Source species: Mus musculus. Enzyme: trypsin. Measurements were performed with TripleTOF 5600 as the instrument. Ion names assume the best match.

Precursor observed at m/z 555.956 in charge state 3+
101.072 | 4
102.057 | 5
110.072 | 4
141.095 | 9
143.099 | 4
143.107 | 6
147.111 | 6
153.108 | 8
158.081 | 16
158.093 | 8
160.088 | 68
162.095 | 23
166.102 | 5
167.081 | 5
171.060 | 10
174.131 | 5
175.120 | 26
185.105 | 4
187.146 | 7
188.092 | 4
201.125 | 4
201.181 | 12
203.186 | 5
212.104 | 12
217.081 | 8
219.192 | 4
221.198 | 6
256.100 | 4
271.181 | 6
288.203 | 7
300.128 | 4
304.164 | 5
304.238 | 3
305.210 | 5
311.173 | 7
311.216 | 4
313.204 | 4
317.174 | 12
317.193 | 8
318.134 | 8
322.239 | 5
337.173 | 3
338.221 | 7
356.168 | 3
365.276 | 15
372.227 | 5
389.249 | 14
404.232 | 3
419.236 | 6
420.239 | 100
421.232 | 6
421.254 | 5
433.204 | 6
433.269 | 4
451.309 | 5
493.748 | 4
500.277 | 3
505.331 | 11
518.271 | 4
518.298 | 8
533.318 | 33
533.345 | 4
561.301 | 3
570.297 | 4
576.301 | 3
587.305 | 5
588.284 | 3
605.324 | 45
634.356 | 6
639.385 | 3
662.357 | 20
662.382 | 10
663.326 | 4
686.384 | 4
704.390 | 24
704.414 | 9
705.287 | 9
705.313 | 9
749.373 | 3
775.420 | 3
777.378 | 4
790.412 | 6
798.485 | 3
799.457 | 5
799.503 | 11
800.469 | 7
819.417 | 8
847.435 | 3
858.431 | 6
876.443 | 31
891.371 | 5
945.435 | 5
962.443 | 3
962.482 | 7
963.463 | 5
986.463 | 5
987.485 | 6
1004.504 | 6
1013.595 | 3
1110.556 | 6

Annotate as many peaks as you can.
158.093 -> y1-NH3, 175.120 -> y1, 217.081 -> internal SE, 271.181 -> y2-NH3, 288.203 -> y2, 305.210 -> tag ion, 372.227 -> y3-NH3, 389.249 -> y3, 420.239 -> b1, 493.748 -> y9-H2O++, 500.277 -> y4-H2O, 505.331 -> a2, 518.298 -> y4, 533.318 -> b2, 587.305 -> y5-H2O, 605.324 -> y5, 662.357 -> b3, 686.384 -> y6-H2O, 704.390 -> y6, 790.412 -> b4, 819.417 -> y7, 847.435 -> b5, 858.431 -> y8-H2O, 876.443 -> y8, 945.435 -> b6-NH3, 962.482 -> b6, 987.485 -> y9-NH3, 1004.504 -> y9

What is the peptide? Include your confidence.
[iTRAQ8plex]-DLEQGDVSETIR
Probability correct: 0.99

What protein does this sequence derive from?
DNA ligase 3 (Lig3, P97386), residues 349 to 360.

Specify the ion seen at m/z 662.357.
m/z 662.357 = b3; the first 3 residues (DLE), charge 1+.

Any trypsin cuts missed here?
No site was missed.